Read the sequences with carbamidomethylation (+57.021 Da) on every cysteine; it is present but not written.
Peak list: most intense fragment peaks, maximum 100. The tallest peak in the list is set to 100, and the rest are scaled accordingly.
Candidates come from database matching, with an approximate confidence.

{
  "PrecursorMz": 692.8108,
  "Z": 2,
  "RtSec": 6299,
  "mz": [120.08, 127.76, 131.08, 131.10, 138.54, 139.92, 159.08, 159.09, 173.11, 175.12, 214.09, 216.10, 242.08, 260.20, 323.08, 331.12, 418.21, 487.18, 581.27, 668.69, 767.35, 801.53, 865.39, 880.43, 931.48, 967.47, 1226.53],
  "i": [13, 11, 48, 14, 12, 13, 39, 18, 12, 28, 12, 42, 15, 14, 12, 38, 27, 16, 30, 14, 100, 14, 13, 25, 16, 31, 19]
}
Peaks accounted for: y1 +R 175.12, y4 +GAD 418.21, y5 +Y 581.27, y6 +W 767.35, y7 +I 880.43, y8 +S 967.47, y11 +GSD 1226.53, b2 +SA 159.08, b3 +G 216.10, b6-H2O 487.18, a2 131.08, internal-AGSD 331.12, immonium W 159.09
Best match: SAGSDSIWYGADR (confidence 99%)
Molecular formula: C59H85N17O22 | Theoretical neutral mass: 1383.6055 Da | Error: +1.1 ppm | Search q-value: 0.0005 | Precursor neutral mass: 1383.607 Da | Order not fixed by the main ion series: S1-A2, S4-D5, G10-D12

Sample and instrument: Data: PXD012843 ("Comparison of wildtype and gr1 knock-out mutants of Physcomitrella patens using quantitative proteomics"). The specimen is from Physcomitrium patens. Experimental condition: material: protonema; treatment: low light; mixed genotypes: wild type background (plastid roGFP2 sensor line) and gr1 knockout. Proteolysis was carried out with trypsin. Acquisition details: instrument Q Exactive, fragmentation HCD.